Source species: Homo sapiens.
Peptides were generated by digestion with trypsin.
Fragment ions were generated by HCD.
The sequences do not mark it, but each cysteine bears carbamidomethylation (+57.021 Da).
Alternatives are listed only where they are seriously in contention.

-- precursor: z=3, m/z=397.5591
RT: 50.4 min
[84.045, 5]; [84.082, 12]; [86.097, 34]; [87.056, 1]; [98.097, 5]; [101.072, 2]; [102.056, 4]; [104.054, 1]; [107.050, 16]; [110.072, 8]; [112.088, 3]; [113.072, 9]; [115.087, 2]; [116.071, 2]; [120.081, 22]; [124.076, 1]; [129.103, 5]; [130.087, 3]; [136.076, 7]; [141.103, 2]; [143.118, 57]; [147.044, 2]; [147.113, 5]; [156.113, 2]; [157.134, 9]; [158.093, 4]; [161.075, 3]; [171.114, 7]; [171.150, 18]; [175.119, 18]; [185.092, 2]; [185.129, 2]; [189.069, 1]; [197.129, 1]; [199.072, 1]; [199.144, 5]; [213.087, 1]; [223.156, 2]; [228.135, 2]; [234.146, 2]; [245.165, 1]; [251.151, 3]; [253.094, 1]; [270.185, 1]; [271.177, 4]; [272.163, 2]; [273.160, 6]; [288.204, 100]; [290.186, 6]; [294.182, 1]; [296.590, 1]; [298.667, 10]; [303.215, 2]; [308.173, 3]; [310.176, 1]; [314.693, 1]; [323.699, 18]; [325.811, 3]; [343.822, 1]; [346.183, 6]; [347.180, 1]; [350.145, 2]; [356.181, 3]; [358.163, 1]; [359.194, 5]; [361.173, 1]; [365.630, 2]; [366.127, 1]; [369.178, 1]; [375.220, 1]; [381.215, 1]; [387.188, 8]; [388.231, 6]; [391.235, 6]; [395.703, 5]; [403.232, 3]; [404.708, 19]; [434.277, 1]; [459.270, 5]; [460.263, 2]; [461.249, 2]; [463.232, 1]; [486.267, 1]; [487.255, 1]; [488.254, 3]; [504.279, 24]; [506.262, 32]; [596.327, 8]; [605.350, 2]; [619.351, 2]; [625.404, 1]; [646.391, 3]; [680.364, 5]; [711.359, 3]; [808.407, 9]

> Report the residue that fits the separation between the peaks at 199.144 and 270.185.
They sit 71.041 apart, and that matches alanine (A) (residue mass 71.037).

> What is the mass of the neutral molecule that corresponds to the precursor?
Using (m/z − 1.00728) × 3, the mass is 1189.655 Da.

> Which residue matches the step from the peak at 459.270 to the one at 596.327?
That is a gap of 137.057, so it matches histidine (H) (residue mass 137.059).

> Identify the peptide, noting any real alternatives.
  VVALPDHLGNR [0.99]

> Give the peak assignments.
imm(L/I) at 86.10; imm(N) at 87.06; imm(H) at 110.07; imm(R-NH3) at 112.09; y1-NH3 at 158.09; a2 at 171.15; y1 at 175.12; b2 at 199.14; b3 at 270.19; y5^2 at 298.67; int. HLG at 308.17; y3 at 346.18; int. PDH at 350.15; y6^2 at 356.18; y7-H2O^2 at 395.70; y7^2 at 404.71; y4 at 459.27; y8^2 at 461.25; int. LPDH at 463.23; y9-NH3^2 at 488.25; y5 at 596.33; y6 at 711.36; y7 at 808.41

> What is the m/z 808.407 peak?
The annotation at m/z 808.407 is y7, which stands for the last 7 residues (PDHLGNR), charge 1+.

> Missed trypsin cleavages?
No.